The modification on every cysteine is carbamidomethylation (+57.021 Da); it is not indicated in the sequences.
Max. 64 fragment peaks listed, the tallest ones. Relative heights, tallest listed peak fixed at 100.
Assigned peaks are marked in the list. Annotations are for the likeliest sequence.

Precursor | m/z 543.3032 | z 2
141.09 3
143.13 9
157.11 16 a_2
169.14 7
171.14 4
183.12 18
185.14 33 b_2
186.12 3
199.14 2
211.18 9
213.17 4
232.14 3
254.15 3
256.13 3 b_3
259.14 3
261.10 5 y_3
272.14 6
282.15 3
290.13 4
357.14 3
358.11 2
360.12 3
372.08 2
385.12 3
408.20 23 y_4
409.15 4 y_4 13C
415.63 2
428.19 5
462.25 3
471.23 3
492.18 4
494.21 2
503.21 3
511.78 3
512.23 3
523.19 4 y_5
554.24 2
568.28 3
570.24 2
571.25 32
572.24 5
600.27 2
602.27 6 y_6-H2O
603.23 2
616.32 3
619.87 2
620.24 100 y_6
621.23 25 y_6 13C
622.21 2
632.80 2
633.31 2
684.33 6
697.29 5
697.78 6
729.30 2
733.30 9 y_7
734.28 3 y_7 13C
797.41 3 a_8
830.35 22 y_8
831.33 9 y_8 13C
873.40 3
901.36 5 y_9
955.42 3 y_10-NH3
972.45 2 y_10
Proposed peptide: LAAPIPDFGGK (99%)
Modifications: none | Calculated monoisotopic mass: 1084.5917 Da | Error: +0.1 ppm | Matched intensity: 57% | Order not fixed by the main ion series: G9-K11

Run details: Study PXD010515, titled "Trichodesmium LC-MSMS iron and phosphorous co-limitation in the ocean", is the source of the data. The material is from Trichodesmium erythraeum IMS101. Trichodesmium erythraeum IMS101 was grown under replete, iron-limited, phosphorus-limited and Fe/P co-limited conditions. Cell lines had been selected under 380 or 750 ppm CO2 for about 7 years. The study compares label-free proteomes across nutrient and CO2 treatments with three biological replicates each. Enzyme used for proteolysis: trypsin. Instrument: Orbitrap Fusion. Expect fragment mass errors of up to 0.5 m/z.